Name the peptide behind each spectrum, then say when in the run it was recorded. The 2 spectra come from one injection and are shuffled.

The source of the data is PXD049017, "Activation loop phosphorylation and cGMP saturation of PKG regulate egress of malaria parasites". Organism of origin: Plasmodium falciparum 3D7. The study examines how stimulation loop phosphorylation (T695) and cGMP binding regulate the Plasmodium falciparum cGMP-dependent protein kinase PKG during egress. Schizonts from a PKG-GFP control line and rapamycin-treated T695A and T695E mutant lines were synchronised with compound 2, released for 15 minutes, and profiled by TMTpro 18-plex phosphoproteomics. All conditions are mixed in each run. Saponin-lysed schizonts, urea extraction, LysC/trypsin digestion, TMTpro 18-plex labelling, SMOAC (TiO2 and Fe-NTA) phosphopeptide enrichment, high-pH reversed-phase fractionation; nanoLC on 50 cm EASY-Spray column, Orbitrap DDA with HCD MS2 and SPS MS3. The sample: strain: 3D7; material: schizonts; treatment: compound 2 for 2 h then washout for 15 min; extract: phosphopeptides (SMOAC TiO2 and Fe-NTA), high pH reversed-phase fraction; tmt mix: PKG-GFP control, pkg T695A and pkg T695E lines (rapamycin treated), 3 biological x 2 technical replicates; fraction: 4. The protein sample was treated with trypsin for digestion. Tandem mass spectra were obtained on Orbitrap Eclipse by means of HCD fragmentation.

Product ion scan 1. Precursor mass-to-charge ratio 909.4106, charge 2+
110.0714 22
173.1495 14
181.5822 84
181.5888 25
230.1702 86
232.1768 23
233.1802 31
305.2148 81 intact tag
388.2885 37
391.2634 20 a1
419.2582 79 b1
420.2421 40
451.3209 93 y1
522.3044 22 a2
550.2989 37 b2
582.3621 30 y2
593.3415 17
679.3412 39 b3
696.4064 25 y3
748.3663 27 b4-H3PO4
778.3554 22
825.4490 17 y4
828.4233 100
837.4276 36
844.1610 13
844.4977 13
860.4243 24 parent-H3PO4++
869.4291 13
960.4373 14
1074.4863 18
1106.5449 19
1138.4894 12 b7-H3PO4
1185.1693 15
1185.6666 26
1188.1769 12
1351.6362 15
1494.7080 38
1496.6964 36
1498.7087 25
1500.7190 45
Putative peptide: (+304.21)-NMES(+79.97)M(+15.99)ENMK(+304.21) (confidence 0.99)
RT (min): 54.0

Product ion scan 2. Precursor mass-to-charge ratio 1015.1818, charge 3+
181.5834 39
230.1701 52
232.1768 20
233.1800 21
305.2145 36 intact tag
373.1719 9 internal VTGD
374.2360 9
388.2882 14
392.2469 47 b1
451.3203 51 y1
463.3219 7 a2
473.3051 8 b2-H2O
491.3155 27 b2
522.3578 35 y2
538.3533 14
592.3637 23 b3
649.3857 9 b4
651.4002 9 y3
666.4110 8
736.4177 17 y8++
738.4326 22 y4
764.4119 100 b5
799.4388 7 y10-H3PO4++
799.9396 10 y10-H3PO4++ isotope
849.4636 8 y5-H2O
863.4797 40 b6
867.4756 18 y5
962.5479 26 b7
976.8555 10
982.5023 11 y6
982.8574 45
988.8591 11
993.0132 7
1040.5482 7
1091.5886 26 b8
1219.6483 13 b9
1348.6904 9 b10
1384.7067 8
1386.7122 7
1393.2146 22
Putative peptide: (+304.21)-SVTGDVVEQEGS(+79.97)GK(+304.21)DESEAK(+304.21) (confidence 0.99)
RT (min): 63.5